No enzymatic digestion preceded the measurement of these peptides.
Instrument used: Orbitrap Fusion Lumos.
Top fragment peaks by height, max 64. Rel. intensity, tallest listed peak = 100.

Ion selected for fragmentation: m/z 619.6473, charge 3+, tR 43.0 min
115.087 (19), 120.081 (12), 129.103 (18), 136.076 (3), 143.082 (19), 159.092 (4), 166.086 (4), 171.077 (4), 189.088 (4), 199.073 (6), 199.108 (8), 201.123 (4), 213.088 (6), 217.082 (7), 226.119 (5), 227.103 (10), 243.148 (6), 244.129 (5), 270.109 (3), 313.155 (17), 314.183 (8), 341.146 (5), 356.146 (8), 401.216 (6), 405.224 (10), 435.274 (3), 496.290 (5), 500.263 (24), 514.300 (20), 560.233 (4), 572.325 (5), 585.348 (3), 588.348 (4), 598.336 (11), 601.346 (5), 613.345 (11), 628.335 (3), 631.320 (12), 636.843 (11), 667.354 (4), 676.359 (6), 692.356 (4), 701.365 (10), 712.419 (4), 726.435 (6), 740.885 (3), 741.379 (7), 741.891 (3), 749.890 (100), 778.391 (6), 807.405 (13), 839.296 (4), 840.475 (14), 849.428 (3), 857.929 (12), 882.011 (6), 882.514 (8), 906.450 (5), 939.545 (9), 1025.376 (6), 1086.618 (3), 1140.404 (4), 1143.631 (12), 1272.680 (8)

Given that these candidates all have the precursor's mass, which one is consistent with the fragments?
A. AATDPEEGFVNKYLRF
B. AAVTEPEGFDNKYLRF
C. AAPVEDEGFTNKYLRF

A fits best. The number of matched b and y ions is 17 for A, 7 for B and 7 for C.

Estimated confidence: 0.99
Fragment annotation:
115.09 → a2
120.08 → Imm-F
136.08 → Imm-Y
143.08 → b2
166.09 → y1
189.09 → int. TD-CO
199.07 → int. TD-H2O
199.11 → int. PE-CO
213.09 → int. DP
217.08 → int. TD
226.12 → b3-H2O
227.10 → int. PE
243.15 → int. NK
244.13 → b3
341.15 → b4-H2O
356.15 → int. PEE
435.27 → y3
572.33 → y9 2+
598.34 → y4
628.34 → y10-NH3 2+
636.84 → y10 2+
692.36 → y11-H2O 2+
701.37 → y11 2+
726.44 → y5
740.89 → y12-H2O 2+
741.38 → y12-NH3 2+
749.89 → y12 2+
807.41 → y13 2+
840.48 → y6
857.93 → y14 2+
939.55 → y7
1086.62 → y8
1143.63 → y9
1272.68 → y10